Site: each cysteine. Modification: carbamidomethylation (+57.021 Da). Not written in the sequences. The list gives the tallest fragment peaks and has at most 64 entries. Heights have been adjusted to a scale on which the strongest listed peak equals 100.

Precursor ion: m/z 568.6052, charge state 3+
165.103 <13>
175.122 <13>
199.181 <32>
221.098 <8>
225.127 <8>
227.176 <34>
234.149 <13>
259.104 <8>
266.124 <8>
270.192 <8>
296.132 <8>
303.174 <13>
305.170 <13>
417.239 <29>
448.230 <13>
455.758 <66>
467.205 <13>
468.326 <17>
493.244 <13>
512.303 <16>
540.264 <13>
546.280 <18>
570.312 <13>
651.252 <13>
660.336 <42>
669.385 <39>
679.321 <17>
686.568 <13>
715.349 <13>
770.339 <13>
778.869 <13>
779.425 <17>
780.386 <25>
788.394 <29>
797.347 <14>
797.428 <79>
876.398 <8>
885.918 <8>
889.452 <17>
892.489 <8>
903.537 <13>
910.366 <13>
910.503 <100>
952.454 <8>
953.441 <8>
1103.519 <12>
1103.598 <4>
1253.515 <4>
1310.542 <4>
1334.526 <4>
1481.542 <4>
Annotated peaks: 175.122 y1 +R | 417.239 y3 +EL | 546.280 y4 +E | 660.336 y5 +N | 788.394 y6 +Q | 889.452 y7 +T | 1103.519 y9 +DV | 778.869 y13^2 | 270.192 y2-18 | 259.104 b2-17 | 797.347 b7-18
Candidate: FQTSHDVTQNEELR [0.99]
PTMs: none; Molecular formula: C71H110N22O27; Error: +1.6 ppm; Bonds covered: 8 of 13; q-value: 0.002; Observed mass: 1702.794 Da

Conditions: The sample is from Sus scrofa domesticus. Experimental condition: material: spermatozoa. Peptides were produced with trypsin as the protease. Mass spectrometer used: TripleTOF 5600.